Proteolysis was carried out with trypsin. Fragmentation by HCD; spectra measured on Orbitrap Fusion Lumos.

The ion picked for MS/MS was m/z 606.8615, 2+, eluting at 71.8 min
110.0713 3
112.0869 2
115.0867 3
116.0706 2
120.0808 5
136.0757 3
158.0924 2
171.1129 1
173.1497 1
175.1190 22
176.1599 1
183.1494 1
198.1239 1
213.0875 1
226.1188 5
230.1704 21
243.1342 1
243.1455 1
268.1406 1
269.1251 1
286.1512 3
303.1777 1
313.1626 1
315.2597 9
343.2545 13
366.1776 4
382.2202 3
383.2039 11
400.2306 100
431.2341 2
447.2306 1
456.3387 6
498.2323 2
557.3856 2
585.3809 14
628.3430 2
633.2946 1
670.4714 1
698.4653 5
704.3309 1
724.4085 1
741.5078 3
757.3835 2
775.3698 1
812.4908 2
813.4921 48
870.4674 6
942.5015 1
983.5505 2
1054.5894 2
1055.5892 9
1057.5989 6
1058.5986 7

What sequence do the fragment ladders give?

Precursor (2+) at m/z 606.8615: neutral mass 1211.708 Da.

y series, C-terminal end first, starting from the mass of water plus a proton (19.018):
y1 175.1190: +156.1012 = R
y2 303.1777: +128.0587 = Q
y3 400.2306: +97.0529 = P
y5 628.3430: +228.1124 = a gap that may be D + L/I, or E + V, or M + P (this step gives no order)
y6 757.3835: +129.0405 = E
y7 870.4674: +113.0839 = L/I
Subtract the last y ion from the whole peptide (MH+): 342.25 = L/I with the terminal +229.16

b ladder as read from the N-terminus, with a proton (1.007) as the base:
b1 343.2545: +342.2472 = L/I with the terminal +229.16
b2 456.3387: +113.0842 = L/I
b3 585.3809: +129.0422 = E
b4 698.4653: +113.0844 = L/I
b5 813.4921: +115.0268 = D
Remaining mass between the last b ion and MH+ - H2O: 381.21 = unidentified residues

Record: peptide [TMT6plex]-ILEIDPQR, matched; mass 1211.708 Da, calculated. The masses do not tell L from I, so that choice is not read from the ladders.

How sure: almost certain, 99%
Fragment annotation:
175.1190	y1
303.1777	y2
400.2306	y3
628.3430	y5
757.3835	y6
870.4674	y7
343.2545	b1
456.3387	b2
585.3809	b3
698.4653	b4
813.4921	b5
158.0924	y1-NH3
286.1512	y2-NH3
382.2202	y3-H2O
383.2039	y3-NH3
498.2323	y4-NH3
315.2597	a1
557.3856	a3
670.4714	a4
198.1239	internal-PQ-CO
213.0875	internal-DP
226.1188	internal-PQ
243.1342	internal-LE
112.0869	imm(R-NH3)
230.1704	whole tag